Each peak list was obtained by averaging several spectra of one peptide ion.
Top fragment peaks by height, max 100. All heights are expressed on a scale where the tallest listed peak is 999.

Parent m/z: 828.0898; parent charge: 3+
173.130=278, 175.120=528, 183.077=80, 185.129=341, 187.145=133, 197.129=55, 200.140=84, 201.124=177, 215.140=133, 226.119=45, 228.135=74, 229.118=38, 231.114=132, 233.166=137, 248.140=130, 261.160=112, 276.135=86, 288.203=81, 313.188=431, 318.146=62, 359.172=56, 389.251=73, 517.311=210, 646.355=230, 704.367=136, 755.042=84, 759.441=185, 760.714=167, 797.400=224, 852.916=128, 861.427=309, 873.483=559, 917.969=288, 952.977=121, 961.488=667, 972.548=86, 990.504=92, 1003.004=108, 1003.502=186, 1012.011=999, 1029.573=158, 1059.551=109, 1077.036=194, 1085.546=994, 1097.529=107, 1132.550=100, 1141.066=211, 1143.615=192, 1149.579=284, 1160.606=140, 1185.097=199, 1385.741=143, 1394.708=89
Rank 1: LAQFTSLQADLENGVNLEQTIR + a sodium ion in place of a proton (+21.982 Da) (site open) (confidence 0.99)
Peak identities:
173.130  int(SL-28)
175.120  y1
185.129  b2
187.145  int(TI-28)
197.129  int(TI-18)
200.140  int(NL-28)
201.124  int(SL)
215.140  int(TI)
228.135  int(NL)
248.140  int(QF-28)
276.135  int(QF)
288.203  y2
313.188  b3
389.251  y3
517.311  y4
646.355  y5
759.441  y6
797.400  y14^2
852.916  y15-17^2
861.427  y15^2
873.483  y7
917.969  y16^2
952.977  y17-17^2
961.488  y17^2
972.548  y8
1003.004  y18-18^2
1003.502  y18-17^2
1012.011  y18^2
1029.573  y9
1077.036  y19-17^2
1085.546  y19^2
1097.529  b10
1141.066  y20-17^2
1143.615  y10
1149.579  y20^2
1185.097  y21^2
1385.741  y12

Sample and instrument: The sample analysed here came from Escherichia coli. Fragmented using HCD.